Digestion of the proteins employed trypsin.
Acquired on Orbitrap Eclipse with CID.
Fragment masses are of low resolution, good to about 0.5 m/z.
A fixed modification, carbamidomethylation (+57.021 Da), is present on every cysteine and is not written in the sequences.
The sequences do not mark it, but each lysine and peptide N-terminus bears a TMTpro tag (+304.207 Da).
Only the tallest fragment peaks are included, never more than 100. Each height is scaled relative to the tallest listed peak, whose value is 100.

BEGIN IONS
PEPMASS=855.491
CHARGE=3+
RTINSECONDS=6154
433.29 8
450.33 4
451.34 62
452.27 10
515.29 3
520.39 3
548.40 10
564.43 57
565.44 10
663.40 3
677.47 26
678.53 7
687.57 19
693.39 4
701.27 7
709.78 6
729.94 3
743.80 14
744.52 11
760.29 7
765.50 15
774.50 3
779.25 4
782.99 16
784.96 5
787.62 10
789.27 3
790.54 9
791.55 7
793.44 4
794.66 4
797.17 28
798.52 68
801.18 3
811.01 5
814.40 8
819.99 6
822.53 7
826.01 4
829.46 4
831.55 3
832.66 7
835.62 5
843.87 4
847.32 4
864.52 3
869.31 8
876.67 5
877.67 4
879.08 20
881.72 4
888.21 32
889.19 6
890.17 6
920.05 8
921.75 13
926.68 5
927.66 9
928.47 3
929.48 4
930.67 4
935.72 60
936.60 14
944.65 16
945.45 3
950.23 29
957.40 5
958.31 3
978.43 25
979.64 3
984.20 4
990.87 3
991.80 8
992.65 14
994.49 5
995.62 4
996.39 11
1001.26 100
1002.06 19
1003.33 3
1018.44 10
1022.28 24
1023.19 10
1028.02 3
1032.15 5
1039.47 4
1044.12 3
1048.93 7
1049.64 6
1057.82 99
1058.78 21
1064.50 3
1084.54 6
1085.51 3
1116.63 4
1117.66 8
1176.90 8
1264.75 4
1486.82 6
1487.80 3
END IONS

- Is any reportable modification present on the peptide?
  No modification to report.

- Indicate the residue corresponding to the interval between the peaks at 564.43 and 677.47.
  The separation is 113.04, consistent with leucine or isoleucine (L/I) at residue mass 113.08.

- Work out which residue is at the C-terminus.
  Lysine, K.

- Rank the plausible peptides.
  QPQVDMLQEISNSLLIK
Confidence: 99%
Other possibilities: -

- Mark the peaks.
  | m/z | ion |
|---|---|
| 1001.26 | b15(2+) |
| 1057.82 | b16(2+) |
| 451.34 | y1 |
| 935.72 | b14-H2O(2+) |
| 564.43 | y2 |
| 888.21 | b13(2+) |
| 677.47 | y3 |
| 879.08 | b13-H2O(2+) |
| 687.57 | b9(2+) |
| 944.65 | b14(2+) |
| 743.80 | b10(2+) |
| 787.62 | b11(2+) |
| 565.44 | y2+i |
| 1018.44 | y15(2+) |
| 452.27 | y1+i |
| 790.54 | y4 |
| 991.80 | y6 |
| 678.53 | y3+i |
| 1486.82 | b10 |
| 1116.63 | b7 |
| 1487.80 | b10+i |

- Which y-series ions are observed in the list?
  y1, y2, y3, y4, y6 and y15.

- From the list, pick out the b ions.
  b7, b9, b10, b11, b13, b14, b15 and b16.

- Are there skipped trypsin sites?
  None were missed.

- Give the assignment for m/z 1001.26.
  m/z 1001.26, ion b15(2+), the first 15 residues (QPQVDMLQEISNSLL), charge 2+.